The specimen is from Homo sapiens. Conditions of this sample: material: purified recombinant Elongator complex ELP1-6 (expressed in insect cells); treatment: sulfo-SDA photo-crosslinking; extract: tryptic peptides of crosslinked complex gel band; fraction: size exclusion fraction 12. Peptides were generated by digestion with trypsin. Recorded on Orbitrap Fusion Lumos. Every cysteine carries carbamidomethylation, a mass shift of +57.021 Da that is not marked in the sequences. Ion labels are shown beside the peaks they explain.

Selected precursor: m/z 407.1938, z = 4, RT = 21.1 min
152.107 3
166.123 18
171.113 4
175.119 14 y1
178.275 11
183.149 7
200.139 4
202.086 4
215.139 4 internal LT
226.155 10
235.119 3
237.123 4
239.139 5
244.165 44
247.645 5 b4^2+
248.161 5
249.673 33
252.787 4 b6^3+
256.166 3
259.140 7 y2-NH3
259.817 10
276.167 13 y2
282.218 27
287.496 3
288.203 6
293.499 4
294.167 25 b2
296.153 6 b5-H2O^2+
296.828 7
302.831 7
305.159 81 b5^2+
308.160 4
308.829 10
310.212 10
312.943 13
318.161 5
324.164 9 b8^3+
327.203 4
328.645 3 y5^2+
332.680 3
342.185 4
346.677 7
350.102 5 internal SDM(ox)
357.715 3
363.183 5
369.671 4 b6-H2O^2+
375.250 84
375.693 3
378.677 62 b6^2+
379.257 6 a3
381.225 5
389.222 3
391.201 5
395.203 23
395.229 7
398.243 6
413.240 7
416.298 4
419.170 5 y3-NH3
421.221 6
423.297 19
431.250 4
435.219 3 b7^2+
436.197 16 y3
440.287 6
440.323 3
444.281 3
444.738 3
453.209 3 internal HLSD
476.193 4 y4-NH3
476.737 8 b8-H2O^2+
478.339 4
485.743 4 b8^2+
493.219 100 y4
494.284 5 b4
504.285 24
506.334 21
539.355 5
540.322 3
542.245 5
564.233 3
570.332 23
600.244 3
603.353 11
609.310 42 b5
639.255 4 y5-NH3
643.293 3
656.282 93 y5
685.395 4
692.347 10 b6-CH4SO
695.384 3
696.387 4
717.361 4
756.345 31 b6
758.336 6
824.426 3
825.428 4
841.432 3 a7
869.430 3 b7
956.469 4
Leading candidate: RHLSDM(ox)LTYGCTR
Estimated confidence: 99%
Close rivals: none
Mods: oxidation on M6
Elemental formula: C66H108N22O22S2
Matched intensity: 49%
Cleavages seen: 10 of 12
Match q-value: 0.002
Protein's organism: Homo sapiens